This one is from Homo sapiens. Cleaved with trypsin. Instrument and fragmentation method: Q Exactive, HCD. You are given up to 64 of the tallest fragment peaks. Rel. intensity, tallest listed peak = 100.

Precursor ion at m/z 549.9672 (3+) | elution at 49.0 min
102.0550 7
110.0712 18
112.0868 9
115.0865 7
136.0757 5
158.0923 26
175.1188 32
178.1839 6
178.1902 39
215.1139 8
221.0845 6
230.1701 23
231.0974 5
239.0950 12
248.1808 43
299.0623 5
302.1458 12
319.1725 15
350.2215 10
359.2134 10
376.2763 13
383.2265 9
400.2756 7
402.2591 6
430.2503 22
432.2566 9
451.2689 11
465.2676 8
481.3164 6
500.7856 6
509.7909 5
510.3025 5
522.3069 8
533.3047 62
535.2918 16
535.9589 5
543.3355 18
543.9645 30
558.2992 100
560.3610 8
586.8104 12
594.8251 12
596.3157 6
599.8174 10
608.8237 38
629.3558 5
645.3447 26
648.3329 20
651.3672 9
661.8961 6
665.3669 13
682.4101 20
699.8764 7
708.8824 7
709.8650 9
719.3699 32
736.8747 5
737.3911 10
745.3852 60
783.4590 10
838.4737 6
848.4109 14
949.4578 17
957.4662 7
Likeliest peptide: (+229.16)-EALRTEADTISGR
Match probability: 99%
PTMs: a TMT 6/10/11-plex tag on the N-terminus | Molecular formula: C65[13C]4H119N20[15N]O25 | Theoretical neutral mass: 1646.8791 Da | Backbone bonds with an ion: 12 of 12 | From protein: Olfactomedin-like protein 3 (OLFML3, Q9NRN5) | Location: 74-86 | Protein's organism: Homo sapiens | Precursor neutral mass: 1646.880 Da | Order taken from the database: none
Interpreted peaks: imm(E) (102.06), imm(R-NH3) (112.09), y1-NH3 (158.09), y1 (175.12), y2-NH3 (215.11), intact tag (230.17), int. TE (231.10), y3-NH3 (302.15), y3 (319.17), b4 2+ (350.22), b1 (359.21), a2 (402.26), b2 (430.25), y4 (432.26), b6 2+ (465.27), b7 2+ (500.79), y5 (533.30), b3 (543.34), precursor-H2O 3+ (543.96), b8 2+ (558.30), b9-H2O 2+ (599.82), b9 2+ (608.82), y12 2+ (645.34), y6 (648.33), b10 2+ (665.37), b4-NH3 (682.41), b11-H2O 2+ (699.88), b11 2+ (708.88), y7 (719.37), b12 2+ (737.39), b5-NH3 (783.46), y8 (848.41), y9 (949.46)